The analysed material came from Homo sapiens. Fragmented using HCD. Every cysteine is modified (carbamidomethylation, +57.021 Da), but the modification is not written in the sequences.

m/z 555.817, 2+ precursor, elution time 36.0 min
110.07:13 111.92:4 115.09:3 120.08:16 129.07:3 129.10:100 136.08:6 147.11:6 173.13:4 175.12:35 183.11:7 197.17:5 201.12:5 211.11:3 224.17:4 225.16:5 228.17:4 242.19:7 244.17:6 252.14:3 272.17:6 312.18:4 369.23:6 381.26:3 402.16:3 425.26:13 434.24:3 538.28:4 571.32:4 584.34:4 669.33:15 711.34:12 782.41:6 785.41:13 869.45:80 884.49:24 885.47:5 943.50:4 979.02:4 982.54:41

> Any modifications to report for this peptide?
Modifications to report: none.

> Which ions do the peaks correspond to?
{"y1 +R": 175.12, "y2 +H": 312.18, "y3 +L": 425.26, "y5 +DE": 669.33, "y6 +L": 782.41, "y7 +S": 869.45, "y8 +L": 982.54, "b2 +KL": 242.19, "b2-H2O": 224.17, "b2-NH3": 225.16, "int. LS-CO": 173.13, "int. LS-H2O": 183.11, "int. LS": 201.12, "immonium H": 110.07}

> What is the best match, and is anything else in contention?
* KLSLDELHR [99%]

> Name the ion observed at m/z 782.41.
The ion y6 accounts for m/z 782.41: the last 6 residues (LDELHR), charge 1+.

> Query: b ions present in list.
b2.